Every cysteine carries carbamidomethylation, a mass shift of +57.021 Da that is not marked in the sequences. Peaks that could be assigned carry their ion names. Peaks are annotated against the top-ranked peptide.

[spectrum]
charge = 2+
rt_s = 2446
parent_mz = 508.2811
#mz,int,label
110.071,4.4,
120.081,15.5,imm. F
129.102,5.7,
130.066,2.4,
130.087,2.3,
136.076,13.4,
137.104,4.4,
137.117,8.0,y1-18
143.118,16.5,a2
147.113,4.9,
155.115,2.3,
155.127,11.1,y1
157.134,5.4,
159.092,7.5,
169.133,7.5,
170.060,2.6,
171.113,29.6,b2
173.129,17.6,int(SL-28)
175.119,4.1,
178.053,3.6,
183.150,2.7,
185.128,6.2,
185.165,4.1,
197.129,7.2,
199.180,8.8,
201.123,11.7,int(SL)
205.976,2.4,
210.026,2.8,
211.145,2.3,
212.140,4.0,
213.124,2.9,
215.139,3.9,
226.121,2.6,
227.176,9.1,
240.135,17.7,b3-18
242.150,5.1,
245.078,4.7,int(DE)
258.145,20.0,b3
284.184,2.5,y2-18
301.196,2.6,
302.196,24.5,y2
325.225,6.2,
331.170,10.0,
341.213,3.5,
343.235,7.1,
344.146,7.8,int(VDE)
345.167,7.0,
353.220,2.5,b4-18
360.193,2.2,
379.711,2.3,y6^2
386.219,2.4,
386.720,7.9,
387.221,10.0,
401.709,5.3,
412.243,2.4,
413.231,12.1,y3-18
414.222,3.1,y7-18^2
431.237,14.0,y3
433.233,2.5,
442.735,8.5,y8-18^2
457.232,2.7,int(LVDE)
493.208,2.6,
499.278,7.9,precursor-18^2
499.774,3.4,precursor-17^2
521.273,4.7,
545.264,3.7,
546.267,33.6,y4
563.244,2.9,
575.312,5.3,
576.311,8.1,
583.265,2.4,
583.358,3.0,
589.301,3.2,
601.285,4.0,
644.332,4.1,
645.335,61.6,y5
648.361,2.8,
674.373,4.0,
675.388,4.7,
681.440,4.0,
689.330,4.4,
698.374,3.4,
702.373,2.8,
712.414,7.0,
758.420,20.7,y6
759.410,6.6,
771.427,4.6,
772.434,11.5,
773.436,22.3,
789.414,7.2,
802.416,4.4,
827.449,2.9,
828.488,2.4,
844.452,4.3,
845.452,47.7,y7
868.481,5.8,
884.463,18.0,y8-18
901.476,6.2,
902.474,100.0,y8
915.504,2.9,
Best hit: LGSLVDEFK[Label:13C(6)15N(2)] - 0.99
PTMs: a heavy SILAC label on K9; Mass error: -0.1 ppm; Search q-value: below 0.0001; Protein match: X-ray repair cross-complementing protein 6 (XRCC6, P12956); Neutral mass: 1014.548 Da; Residues whose order the peaks leave open: none

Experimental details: Organism(s): Homo sapiens. Experimental condition: strain: PC-3; material: cells; extract: streptavidin pull-down of APEX-biotinylated proteins; silac mix: light empty-vector APEX control and heavy APEX-G3BP1. Digestion enzyme: trypsin. Instrument: Orbitrap Fusion Lumos (fragmentation by HCD).